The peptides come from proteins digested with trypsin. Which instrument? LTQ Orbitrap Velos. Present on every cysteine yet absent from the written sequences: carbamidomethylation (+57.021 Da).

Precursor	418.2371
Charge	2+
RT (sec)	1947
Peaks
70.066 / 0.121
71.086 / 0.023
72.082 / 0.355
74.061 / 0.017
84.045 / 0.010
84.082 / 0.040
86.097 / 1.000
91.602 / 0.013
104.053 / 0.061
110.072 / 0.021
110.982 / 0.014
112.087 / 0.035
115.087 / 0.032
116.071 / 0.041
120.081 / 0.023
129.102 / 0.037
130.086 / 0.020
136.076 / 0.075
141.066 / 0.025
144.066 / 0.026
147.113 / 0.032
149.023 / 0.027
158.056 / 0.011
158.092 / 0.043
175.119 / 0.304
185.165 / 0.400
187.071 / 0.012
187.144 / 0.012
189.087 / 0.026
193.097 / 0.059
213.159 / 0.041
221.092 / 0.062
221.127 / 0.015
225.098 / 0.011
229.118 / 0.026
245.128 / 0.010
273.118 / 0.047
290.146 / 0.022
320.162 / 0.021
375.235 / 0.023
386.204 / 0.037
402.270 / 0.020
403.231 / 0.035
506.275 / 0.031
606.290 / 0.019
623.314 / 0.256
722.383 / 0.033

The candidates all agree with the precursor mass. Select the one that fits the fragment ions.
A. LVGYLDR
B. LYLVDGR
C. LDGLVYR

A fits best.

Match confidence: 95%
Annotation: 72.082 [imm V] | 86.097 [imm L/I] | 112.087 [imm R-NH3] | 136.076 [imm Y] | 158.092 [y1-NH3] | 175.119 [y1] | 185.165 [a2] | 193.097 [int GY-CO] | 213.159 [b2] | 221.092 [int GY] | 229.118 [int LD] | 273.118 [y2-NH3] | 290.146 [y2] | 320.162 [int VGY] | 386.204 [y3-NH3] | 403.231 [y3] | 606.290 [y5-NH3] | 623.314 [y5] | 722.383 [y6]